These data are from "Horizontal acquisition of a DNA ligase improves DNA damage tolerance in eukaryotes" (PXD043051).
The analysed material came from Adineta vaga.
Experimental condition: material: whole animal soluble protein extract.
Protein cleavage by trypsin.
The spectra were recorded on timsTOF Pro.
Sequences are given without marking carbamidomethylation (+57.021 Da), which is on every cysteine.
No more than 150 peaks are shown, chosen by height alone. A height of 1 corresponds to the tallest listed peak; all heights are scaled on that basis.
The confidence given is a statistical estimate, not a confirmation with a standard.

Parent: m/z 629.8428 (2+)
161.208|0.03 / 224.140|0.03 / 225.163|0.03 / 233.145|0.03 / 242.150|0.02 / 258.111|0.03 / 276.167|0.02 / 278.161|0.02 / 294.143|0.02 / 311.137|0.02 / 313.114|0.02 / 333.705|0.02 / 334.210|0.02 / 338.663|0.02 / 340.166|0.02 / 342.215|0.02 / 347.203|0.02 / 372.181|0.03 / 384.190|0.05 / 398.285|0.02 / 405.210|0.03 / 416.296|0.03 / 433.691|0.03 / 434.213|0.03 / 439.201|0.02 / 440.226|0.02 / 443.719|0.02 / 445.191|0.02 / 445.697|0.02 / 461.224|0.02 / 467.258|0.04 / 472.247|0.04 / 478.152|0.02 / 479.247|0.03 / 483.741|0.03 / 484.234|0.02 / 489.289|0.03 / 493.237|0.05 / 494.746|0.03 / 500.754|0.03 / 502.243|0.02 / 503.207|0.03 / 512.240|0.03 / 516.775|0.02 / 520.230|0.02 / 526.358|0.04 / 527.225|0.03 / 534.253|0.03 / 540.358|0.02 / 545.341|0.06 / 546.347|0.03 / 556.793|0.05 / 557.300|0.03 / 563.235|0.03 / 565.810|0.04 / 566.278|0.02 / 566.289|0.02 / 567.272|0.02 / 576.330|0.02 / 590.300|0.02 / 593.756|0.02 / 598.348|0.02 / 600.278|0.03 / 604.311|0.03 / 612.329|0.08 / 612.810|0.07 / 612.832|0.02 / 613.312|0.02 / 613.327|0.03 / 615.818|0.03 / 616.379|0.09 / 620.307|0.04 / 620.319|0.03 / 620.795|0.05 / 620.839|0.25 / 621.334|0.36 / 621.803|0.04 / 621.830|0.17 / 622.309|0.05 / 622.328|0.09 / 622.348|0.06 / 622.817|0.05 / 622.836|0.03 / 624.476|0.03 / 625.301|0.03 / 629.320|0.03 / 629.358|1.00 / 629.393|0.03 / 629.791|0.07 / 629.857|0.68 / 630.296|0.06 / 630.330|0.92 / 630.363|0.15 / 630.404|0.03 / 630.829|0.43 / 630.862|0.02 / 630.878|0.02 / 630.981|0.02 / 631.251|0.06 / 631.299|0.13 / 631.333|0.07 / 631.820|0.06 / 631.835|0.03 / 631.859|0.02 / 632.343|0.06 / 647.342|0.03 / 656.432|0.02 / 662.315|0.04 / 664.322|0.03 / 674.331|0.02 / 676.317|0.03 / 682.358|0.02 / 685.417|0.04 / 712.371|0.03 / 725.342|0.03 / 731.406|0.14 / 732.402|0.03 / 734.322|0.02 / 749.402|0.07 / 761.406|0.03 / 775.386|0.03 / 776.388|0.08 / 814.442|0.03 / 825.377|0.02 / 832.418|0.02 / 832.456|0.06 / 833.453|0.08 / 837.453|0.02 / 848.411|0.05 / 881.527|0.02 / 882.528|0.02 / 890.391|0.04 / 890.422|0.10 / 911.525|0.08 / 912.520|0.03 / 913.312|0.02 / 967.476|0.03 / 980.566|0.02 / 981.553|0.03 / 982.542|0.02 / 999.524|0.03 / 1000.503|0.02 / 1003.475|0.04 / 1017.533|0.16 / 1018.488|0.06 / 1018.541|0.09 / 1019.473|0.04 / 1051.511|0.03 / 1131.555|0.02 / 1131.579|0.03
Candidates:
1. QLGQTDAELRK [99%]
Monoisotopic mass: 1257.6677 Da; Cleavages seen: 8 of 10; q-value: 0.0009; Order not fixed by the main ion series: G3-Q4, L9-R10
Fragment matches: b2-H2O+ at 224.140 | b2+ at 242.150 | y3-H2O+ at 398.285 | y3+ at 416.296 | y8-NH3++ at 472.247 | y9-NH3++ at 500.754 | y4+ at 545.341 | y4+ isotope at 546.347 | b10++ at 556.793 | b10++ isotope at 557.300 | y10++ at 565.810 | y5+ at 616.379 | parent-H2O++ at 620.839 | parent-NH3++ at 621.334 | parent-NH3++ isotope at 621.830 | parent-NH3++ 2nd isotope at 622.328 | parent-NH3++ 3rd isotope at 622.836 | b6-H2O+ at 625.301 | y6+ at 731.406 | y6+ isotope at 732.402 | y7-H2O+ at 814.442 | b8-H2O+ at 825.377 | y7+ at 832.456 | y9-H2O+ at 999.524 | y9-NH3+ at 1000.503 | y9+ at 1017.533 | y9+ isotope at 1018.541